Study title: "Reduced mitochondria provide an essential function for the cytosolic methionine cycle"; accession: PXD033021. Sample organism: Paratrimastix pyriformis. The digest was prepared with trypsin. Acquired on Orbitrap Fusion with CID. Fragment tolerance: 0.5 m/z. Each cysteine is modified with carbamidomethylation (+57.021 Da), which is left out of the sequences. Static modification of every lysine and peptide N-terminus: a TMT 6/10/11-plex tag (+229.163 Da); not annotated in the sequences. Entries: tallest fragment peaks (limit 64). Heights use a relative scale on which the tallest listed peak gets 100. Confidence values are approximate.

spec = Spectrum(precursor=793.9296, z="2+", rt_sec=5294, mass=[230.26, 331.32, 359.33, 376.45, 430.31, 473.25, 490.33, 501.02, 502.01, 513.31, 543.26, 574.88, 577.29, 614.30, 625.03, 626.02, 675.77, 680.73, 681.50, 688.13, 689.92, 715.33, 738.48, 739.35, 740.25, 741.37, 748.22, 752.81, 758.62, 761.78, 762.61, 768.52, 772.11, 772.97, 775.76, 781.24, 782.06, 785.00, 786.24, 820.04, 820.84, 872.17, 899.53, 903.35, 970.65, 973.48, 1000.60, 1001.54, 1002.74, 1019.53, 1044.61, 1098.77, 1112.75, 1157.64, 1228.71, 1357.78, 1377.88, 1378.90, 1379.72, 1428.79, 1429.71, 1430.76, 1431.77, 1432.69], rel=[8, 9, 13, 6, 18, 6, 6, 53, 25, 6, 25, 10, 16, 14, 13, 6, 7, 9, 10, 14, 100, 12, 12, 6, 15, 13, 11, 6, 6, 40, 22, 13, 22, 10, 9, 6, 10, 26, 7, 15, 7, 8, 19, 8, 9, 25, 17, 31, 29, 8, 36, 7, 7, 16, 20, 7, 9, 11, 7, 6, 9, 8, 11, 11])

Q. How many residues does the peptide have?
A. A total of 13 residues.

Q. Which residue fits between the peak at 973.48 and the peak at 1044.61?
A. The residue mass of alanine (A) is 71.04, which matches the gap of 71.13.

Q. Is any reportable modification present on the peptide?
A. No.

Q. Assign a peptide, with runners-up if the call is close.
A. EALATAIAQCGPR, probability 0.99

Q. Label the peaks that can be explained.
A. 688.13 is y6, 973.48 is y9 +TAI, 1044.61 is y10 +A, 1157.64 is y11 +L, 1228.71 is y12 +A, 359.33 is b1 +E, 430.31 is b2 +A, 543.26 is b3 +L, 614.30 is b4 +A, 715.33 is b5 +T, 899.53 is b7 +AI, 970.65 is b8 +A, 1098.77 is b9 +Q, 768.52 is b6-H2O, 331.32 is a1, 785.00 is prec-H2O²⁺